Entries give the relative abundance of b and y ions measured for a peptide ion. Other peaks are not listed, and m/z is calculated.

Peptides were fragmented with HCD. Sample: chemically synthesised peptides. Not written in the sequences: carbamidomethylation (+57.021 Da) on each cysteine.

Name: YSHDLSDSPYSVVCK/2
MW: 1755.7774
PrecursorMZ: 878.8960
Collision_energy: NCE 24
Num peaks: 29
147.113 3 y1
307.143 24 y2
388.162 13 b3
406.212 17 y3
503.188 19 b4
505.280 3 y4
592.312 6 y5
616.273 23 b5
626.759 2 b11^2
676.294 2 b12^2
703.305 8 b6
725.828 3 b13^2
753.848 100 y13^2
797.364 16 y14^2
805.843 2 b14^2
818.332 15 b7
852.428 13 y7
905.364 10 b8
939.460 21 y8
1054.487 13 y9
1141.519 37 y10
1165.480 4 b10
1252.512 3 b11
1254.604 17 y11
1351.580 9 b12
1369.630 21 y12
1450.649 15 b13
1506.689 2 y13
1610.679 3 b14

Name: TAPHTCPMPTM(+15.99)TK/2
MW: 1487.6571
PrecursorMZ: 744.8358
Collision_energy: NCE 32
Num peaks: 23
147.113 9 y1
173.092 9 b2
248.160 17 y2
270.145 4 b3
383.171 2 b7^2
395.196 9 y3
407.204 13 b4
448.691 2 b8^2
508.251 9 b5
593.296 39 y5
610.267 28 y10^2
658.793 100 y11^2
668.282 9 b6
694.312 5 y12^2
765.335 2 b7
821.390 37 y7
896.375 12 b8
981.420 19 y8
1082.468 35 y9
1094.476 3 b10
1219.527 9 y10
1241.511 2 b11
1316.580 4 y11

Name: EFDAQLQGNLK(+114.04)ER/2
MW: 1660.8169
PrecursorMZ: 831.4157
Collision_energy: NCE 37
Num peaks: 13
175.119 35 y1
277.118 8 b2
304.162 11 y2
392.145 20 b3
546.299 12 y3
659.383 11 y4
773.426 13 y5
830.448 100 y6
958.506 86 y7
1071.591 88 y8
1199.649 28 y9
1270.686 12 y10
1385.713 9 y11